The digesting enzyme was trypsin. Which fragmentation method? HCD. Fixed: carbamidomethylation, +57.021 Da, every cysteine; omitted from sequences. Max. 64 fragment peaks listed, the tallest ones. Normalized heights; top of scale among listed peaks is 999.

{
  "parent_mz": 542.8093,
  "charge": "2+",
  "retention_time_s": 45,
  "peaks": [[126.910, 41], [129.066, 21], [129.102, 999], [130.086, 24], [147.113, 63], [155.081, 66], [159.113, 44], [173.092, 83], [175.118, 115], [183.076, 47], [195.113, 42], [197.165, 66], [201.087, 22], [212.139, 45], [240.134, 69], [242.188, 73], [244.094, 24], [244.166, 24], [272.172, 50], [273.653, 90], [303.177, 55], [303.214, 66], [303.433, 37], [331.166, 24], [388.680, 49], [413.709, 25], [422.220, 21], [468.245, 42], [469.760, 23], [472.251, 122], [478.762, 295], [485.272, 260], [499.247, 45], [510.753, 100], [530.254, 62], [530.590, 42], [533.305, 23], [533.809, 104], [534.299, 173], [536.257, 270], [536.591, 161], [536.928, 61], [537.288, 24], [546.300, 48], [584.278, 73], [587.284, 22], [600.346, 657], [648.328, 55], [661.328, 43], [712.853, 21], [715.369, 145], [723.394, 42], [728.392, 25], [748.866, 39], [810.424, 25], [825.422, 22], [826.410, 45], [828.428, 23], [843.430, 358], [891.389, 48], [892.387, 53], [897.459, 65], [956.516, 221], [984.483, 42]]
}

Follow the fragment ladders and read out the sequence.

Precursor m/z 542.8093 at 2+ works out to 1083.604 Da neutral mass.

The y ions, taken from the C-terminus, build up from water plus a proton (19.018):
y1 147.113: +128.095 = K
y2 303.214: +156.101 = R
y 600.346: +297.132 = a gap of unknown composition
y 715.369: +115.023 = D
y 843.430: +128.061 = Q
y 956.516: +113.086 = L/I
Gap between the last y ion and the whole peptide (MH+): 128.10 = K

Stepping through the b ions from the N-terminus, beginning from a proton (1.007):
b2 242.188: +241.181 = maybe K + L/I; order not shown
b4 485.272: +243.084 = maybe D + Q, or E + N, or G + W; order not shown

So far the sequence reads KLQD<297.132>RK, with masses in place of the unread parts. L stands for leucine or isoleucine, which have the same mass.

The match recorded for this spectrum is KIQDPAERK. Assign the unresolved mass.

Gap 297.132 -> PAE (297.132)
The whole peptide comes to 1083.604 Da, against 1083.604 measured.

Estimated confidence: 99%
Peak assignments: 129.10: y1-H2O+, 130.09: y1-NH3+, 147.11: y1+, 173.09: int. AE-CO, 183.08: int. AE-H2O, 201.09: int. AE, 242.19: b2+, 244.09: int. QD, 303.21: y2+, 413.71: y7-NH3++, 422.22: y7++, 468.25: b4-NH3+, 469.76: b8++, 478.76: y8++, 485.27: b4+, 533.81: prec-H2O++, 534.30: prec-NH3++, 600.35: y5+, 715.37: y6+, 825.42: y7-H2O+, 826.41: y7-NH3+, 843.43: y7+, 956.52: y8+